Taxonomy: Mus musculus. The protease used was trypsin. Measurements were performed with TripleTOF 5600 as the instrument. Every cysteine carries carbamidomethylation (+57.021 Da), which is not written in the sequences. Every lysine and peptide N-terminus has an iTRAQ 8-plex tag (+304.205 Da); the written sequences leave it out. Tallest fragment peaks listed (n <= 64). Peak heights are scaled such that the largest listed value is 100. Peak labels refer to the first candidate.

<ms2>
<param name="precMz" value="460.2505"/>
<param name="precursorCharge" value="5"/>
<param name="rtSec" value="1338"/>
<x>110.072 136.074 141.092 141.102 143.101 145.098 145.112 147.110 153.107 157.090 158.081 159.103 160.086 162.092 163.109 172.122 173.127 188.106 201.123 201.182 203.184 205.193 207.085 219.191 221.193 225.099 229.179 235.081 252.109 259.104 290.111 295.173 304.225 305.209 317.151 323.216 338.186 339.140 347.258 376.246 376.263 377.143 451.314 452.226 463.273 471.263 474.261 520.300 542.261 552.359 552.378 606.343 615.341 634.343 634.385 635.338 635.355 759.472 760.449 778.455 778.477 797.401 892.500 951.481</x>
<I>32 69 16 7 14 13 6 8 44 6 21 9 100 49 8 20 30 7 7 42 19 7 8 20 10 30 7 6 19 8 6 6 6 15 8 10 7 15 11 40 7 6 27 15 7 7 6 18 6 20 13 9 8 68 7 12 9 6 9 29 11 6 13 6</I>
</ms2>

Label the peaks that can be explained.
| m/z | ion |
|---|---|
| 451.314 | y1 +K |
| 552.359 | y2 +T |
| 778.455 | y4 +PE |
| 892.500 | y5 +N |
| 615.341 | y8^2+ +ISH |
| 376.246 | b1 +A |
| 463.273 | b2 +S |
| 520.300 | b3 +G |
| 634.343 | b4 +N |
| 797.401 | b5 +Y |
| 760.449 | y4-H2O |
| 606.343 | y8-H2O^2+ |
| 951.481 | b7-H2O |
| 339.140 | int SHN |
| 110.072 | H immonium |
| 136.074 | Y immonium |
| 305.209 | tag ion |

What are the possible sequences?
  ASGNYATVISHNPETK	0.99

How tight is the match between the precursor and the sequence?
Since the calculated m/z is 460.2527, the error works out to -4.9 ppm.